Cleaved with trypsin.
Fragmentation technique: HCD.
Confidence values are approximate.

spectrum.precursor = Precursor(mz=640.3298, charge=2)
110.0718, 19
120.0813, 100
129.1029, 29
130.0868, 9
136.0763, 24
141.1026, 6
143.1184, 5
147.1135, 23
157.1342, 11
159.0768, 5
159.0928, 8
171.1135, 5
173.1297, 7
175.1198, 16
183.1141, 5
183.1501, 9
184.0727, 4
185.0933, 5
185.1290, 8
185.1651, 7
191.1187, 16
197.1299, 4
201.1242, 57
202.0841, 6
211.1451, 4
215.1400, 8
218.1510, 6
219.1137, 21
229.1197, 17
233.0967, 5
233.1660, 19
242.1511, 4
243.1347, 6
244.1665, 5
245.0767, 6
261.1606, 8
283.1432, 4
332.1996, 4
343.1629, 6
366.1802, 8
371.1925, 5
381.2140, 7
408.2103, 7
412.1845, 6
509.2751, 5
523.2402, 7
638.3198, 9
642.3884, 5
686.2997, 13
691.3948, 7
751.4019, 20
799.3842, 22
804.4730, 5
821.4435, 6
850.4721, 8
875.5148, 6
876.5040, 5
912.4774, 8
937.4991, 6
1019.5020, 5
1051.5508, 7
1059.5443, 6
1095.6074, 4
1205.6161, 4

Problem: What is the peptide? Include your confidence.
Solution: DINSVLEQYAK (99%)

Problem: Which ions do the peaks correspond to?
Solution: [(147.1135, "y_1+"), (218.1510, "y_2+"), (381.2140, "y_3+"), (509.2751, "y_4+"), (638.3198, "y_5+"), (751.4019, "y_6+"), (850.4721, "y_7+"), (937.4991, "y_8+"), (1051.5508, "y_9+"), (229.1197, "b_2+"), (343.1629, "b_3+"), (129.1029, "y_1-H2O+"), (130.0868, "y_1-NH3+"), (412.1845, "b_4-H2O+"), (201.1242, "a_2+"), (371.1925, "int. LEQ"), (136.0763, "imm(Y)")]
Likely co-fragmented peptide: FAFILYDSSSK, charge 2, m/z 639.32; its peaks: b_2+ 219.1137, b_3+ 366.1802, y_4+ 408.2103, y_5+ 523.2402, y_6+ 686.2997, y_7+ 799.3842, y_8+ 912.4774, y_9+ 1059.5443